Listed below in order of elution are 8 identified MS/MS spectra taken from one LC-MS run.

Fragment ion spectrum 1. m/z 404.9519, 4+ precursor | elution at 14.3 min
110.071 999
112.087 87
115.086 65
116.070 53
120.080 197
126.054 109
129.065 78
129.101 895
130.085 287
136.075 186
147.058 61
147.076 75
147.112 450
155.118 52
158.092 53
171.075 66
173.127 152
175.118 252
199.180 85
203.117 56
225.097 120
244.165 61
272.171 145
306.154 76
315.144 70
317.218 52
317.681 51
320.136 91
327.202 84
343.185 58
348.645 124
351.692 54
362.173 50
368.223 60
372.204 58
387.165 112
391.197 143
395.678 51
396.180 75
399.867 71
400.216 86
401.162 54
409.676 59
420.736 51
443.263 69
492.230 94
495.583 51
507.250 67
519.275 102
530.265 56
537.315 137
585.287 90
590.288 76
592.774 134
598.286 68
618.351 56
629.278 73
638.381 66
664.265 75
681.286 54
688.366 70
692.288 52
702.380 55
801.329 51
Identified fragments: 147.112 [y1 +K]; 391.197 [y3 +PM(ox)]; 702.380 [y6 +PIT]; 351.692 [y6++]; 400.216 [y7++ +P]; 590.288 [y11++]; 681.286 [b7]; 409.676 [b8++ +H]; 129.101 [y1-H2O]; 130.085 [y1-NH3]; 638.381 [y6-CH4SO]; 306.154 [b3-NH3]; 664.265 [b7-NH3]; 401.162 [b8-NH3++]; 110.071 [imm(H)]
Possible sequences: {"KGHDAGDHPPITPM(ox)K": 0.90}
Modified residues: oxidation on M14 | Monoisotopic mass: 1615.7777 Da | Bond coverage: 6 of 14 | Source protein: DNA topoisomerase 3-beta-1 (TOP3B, O95985)

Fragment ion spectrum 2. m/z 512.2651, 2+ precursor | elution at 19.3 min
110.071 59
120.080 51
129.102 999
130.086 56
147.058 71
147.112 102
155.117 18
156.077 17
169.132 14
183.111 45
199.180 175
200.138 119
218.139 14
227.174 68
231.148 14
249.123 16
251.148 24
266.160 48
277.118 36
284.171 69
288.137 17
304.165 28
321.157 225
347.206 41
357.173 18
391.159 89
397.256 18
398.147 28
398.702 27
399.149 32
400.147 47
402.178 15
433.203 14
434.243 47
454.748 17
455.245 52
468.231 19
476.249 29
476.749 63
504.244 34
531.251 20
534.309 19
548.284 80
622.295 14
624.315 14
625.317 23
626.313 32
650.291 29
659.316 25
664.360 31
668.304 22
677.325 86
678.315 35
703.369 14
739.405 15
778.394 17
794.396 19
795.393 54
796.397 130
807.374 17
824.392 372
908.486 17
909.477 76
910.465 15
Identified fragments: 147.112 [y1 +K]; 321.157 [y2 +C[+71.0371]]; 434.243 [y3 +L]; 548.284 [y4 +N]; 677.325 [y5 +E]; 824.392 [y6 +F]; 476.749 [y7++ +K]; 200.138 [b2 +AK]; 347.206 [b3 +F]; 476.249 [b4 +E]; 703.369 [b6 +NL]; 129.102 [y1-H2O]; 130.086 [y1-NH3]; 531.251 [y4-NH3]; 659.316 [y5-H2O]; 468.231 [y7-NH3++]; 183.111 [b2-NH3]; 357.173 [int(ENL)]; 391.159 [int(FEN)]; 402.178 [int(NLC[+71.0371])]; 504.244 [int(FENL)]; 120.080 [imm(F)]
Possible sequences: {"AKFENLC[+71.0371]K": 0.90}
Likely interfering peptide: ILMEHIHK (2+, m/z 510.78): 227.174 [b2]; 284.171 [y2]; 397.256 [y3]; 534.309 [y4]; 624.315 [b5]; 794.396 [y6]

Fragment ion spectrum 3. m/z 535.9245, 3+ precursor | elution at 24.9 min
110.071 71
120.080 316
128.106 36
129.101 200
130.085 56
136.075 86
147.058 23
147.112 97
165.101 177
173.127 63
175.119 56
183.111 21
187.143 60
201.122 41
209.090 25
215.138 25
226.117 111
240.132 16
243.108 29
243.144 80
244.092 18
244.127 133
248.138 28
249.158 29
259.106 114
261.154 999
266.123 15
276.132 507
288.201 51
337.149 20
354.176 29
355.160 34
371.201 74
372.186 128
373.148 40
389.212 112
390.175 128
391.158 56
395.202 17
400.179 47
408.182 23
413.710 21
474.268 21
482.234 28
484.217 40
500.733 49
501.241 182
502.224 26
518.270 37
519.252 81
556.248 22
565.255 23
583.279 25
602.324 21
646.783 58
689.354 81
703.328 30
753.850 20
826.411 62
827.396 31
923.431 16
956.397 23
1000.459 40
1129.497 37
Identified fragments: 175.119 [y1 +R]; 288.201 [y2 +I]; 474.268 [y4 +GE]; 602.324 [y5 +Q]; 689.354 [y6 +S]; 826.411 [y7 +H]; 413.710 [y7++]; 1000.459 [y8 +C[+71.0371]]; 500.733 [y8++]; 1129.497 [y9 +E]; 565.255 [y9++]; 646.783 [y10++ +Y]; 703.328 [y11++ +L]; 753.850 [y12++ +T]; 201.122 [b2 +VT]; 556.248 [y9-H2O++]; 183.111 [b2-H2O]; 173.127 [a2]; 110.071 [imm(H)]; 136.075 [imm(Y)]
Possible sequences: {"VTLYEC[+71.0371]HSQGEIR": 0.90}
Source protein: Polycomb protein EED (EED, O75530)

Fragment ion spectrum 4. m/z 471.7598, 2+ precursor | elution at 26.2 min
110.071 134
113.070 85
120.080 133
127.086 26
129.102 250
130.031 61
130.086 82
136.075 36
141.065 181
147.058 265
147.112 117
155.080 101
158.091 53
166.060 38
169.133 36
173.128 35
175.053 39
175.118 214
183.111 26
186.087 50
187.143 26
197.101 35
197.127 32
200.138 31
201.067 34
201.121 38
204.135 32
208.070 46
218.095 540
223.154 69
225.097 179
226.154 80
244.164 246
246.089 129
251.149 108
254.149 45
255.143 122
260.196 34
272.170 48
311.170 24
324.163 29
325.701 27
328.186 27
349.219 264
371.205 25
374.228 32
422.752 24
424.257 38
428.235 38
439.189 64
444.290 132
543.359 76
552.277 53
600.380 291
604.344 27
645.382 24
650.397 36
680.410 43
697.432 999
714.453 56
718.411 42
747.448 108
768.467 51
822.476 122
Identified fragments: 175.118 [y1 +R]; 444.290 [y4 +GLV]; 543.359 [y5 +V]; 600.380 [y6 +G]; 697.432 [y7 +P]; 349.219 [y7++]; 768.467 [y8 +A]; 246.089 [b2 +C[+71.0371]A]; 158.091 [y1-NH3]; 680.410 [y7-NH3]; 147.058 [a1]; 218.095 [a2]; 127.086 [int(PG-CO)]; 155.080 [int(PG)]; 254.149 [int(PGV)]; 311.170 [int(PGVG)]
Possible sequences: {"C[+71.0371]APGVGLVR": 0.90}
Source protein: CCN family member 1 (CCN1, O00622)

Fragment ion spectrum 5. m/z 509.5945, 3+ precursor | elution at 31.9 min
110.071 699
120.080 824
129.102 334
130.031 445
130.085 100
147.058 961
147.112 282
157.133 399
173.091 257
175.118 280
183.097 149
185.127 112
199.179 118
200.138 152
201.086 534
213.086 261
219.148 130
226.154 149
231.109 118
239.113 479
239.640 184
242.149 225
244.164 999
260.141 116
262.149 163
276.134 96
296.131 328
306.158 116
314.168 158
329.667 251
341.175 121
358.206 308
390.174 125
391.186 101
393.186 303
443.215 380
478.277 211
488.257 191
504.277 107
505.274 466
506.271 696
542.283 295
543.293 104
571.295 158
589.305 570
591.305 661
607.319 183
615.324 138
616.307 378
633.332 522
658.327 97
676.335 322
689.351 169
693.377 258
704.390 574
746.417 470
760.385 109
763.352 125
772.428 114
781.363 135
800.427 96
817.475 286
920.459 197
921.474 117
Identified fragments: 147.112 [y1 +K]; 244.164 [y2 +P]; 358.206 [y3 +N]; 505.274 [y4 +F]; 633.332 [y5 +Q]; 746.417 [y6 +L]; 920.459 [y7 +C[+71.0371]]; 239.113 [b2 +HT]; 296.131 [b3 +G]; 393.186 [b4 +P]; 506.271 [b5 +I]; 607.319 [b6 +T]; 781.363 [b7 +C[+71.0371]]; 391.186 [b7++]; 129.102 [y1-H2O]; 130.085 [y1-NH3]; 226.154 [y2-H2O]; 616.307 [y5-NH3]; 488.257 [b5-H2O]; 589.305 [b6-H2O]; 763.352 [b7-H2O]; 478.277 [a5]; 242.149 [int(LQ)]; 276.134 [int(QF)]; 390.174 [int(QFN)]; 110.071 [imm(H)]; 120.080 [imm(F)]
Possible sequences: {"HTGPITC[+71.0371]LQFNPK": 0.90}
Source protein: WD repeat-containing protein 82 (WDR82, Q6UXN9)

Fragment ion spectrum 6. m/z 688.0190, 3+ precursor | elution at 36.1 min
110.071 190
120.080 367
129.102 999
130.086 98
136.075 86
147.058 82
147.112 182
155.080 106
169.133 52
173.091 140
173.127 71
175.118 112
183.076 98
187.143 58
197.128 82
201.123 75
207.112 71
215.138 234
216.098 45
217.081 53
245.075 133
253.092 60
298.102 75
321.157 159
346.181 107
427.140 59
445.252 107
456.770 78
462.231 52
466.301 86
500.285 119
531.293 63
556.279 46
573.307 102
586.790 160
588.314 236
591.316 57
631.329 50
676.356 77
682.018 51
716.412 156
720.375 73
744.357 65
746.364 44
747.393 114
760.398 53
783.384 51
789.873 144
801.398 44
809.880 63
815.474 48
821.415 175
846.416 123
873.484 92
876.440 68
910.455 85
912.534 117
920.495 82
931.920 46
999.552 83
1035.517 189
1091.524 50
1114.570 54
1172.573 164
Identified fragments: 147.112 [y1 +K]; 321.157 [y2 +C[+71.0371]]; 531.293 [y4 +PL]; 588.314 [y5 +G]; 716.412 [y6 +K]; 815.474 [y7 +V]; 912.534 [y8 +P]; 456.770 [y8++]; 999.552 [y9 +S]; 500.285 [y9++]; 1114.570 [y10 +D]; 631.329 [y11++ +F]; 746.364 [y13++ +DD]; 789.873 [y14++ +S]; 846.416 [y15++ +L]; 910.455 [y16++ +K]; 801.398 [b7]; 129.102 [y1-H2O]; 130.086 [y1-NH3]; 466.301 [b4-H2O]; 783.384 [b7-H2O]; 215.138 [a2]; 682.018 [precursor-H2O+++]; 120.080 [imm(F)]
Possible sequences: {"EIKLSDDFDSPVKGPLC[+71.0371]K": 0.90}
Source protein: Remodeling and spacing factor 1 (RSF1, Q96T23)

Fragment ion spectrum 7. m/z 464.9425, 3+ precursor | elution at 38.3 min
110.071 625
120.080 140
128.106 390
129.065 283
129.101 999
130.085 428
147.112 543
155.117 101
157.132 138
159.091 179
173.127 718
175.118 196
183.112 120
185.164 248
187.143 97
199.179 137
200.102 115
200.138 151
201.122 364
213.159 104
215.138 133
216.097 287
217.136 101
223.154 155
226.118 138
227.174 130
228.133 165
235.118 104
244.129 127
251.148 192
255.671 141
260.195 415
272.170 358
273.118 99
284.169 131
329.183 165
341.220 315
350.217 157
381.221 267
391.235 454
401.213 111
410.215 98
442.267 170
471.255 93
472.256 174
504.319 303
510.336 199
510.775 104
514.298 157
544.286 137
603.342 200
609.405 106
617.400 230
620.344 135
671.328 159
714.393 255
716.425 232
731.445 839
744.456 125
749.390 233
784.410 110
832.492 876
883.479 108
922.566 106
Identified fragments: 147.112 [y1 +K]; 260.195 [y2 +L]; 187.143 [y3++ +I]; 510.336 [y4 +H]; 255.671 [y4++]; 609.405 [y5 +V]; 922.566 [y8 +AEL]; 129.065 [b2 +GA]; 471.255 [b5 +DKV]; 671.328 [b7 +AE]; 784.410 [b8 +L]; 883.479 [b9 +V]; 510.775 [b10++ +H]; 129.101 [y1-H2O]; 130.085 [y1-NH3]; 216.097 [a3]; 350.217 [int(LVH)]; 110.071 [imm(H)]
Possible sequences: {"GADKVAELVHILK": 0.99}
Modified residues: none | Monoisotopic mass: 1391.8136 Da | Bond coverage: 8 of 12 | Source protein: Probable ATP-dependent RNA helicase DDX28 (DDX28, Q9NUL7)

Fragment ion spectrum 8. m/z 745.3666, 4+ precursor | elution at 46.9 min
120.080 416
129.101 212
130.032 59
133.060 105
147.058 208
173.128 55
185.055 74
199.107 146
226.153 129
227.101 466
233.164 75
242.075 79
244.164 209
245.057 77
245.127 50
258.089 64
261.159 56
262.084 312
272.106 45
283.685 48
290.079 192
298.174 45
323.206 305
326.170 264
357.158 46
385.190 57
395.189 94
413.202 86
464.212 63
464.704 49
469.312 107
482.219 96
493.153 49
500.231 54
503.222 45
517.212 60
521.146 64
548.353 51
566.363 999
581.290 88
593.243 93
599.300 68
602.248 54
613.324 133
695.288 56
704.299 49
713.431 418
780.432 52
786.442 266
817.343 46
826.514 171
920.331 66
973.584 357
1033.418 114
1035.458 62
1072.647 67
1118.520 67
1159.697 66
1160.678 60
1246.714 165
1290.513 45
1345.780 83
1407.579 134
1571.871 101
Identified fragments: 244.164 [y2 +PK]; 469.312 [y4 +PK]; 566.363 [y5 +P]; 283.685 [y5++]; 713.431 [y6 +F]; 826.514 [y7 +I]; 973.584 [y8 +F]; 1072.647 [y9 +V]; 1246.714 [y11 +SS]; 1345.780 [y12 +V]; 1571.871 [y14 +PE]; 786.442 [y14++]; 290.079 [b2 +DC[+71.0371]]; 521.146 [b4 +GC[+71.0371]]; 920.331 [b7 +KPC[+71.0371]]; 1033.418 [b8 +I]; 517.212 [b8++]; 1407.579 [b11 +C[+71.0371]TV]; 704.299 [b11++]; 817.343 [b13++ +PE]; 129.101 [y1-H2O]; 226.153 [y2-H2O]; 1290.513 [b10-H2O]; 695.288 [b11-H2O++]; 262.084 [a2]; 493.153 [a4]; 199.107 [int(PE-CO)]; 227.101 [int(PE)]; 233.164 [int(FI-CO)]; 245.127 [int(FP)]; 261.159 [int(FI)]; 272.106 [int(PC[+71.0371])]; 298.174 [int(TVP)]; 323.206 [int(PPK)]; 326.170 [int(VPE)]; 385.190 [int(PC[+71.0371]I)]; 413.202 [int(PEVS)]; 500.231 [int(PEVSS)]; 599.300 [int(PEVSSV)]; 120.080 [imm(F)]
Possible sequences: {"DC[+71.0371]GC[+71.0371]KPC[+71.0371]IC[+71.0371]TVPEVSSVFIFPPKPK": 0.90}

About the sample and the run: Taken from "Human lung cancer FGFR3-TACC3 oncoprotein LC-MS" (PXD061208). The analysed material came from Homo sapiens. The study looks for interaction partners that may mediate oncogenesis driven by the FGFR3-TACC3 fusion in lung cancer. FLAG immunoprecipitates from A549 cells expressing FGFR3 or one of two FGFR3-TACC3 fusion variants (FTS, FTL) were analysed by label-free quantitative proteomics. Conditions of this sample: strain: A549; material: cell lysate immunoprecipitate; extract: anti-FLAG immunoprecipitation. The peptides result from digestion with trypsin. Precursors were fragmented using HCD; instrument: Orbitrap Exploris 480.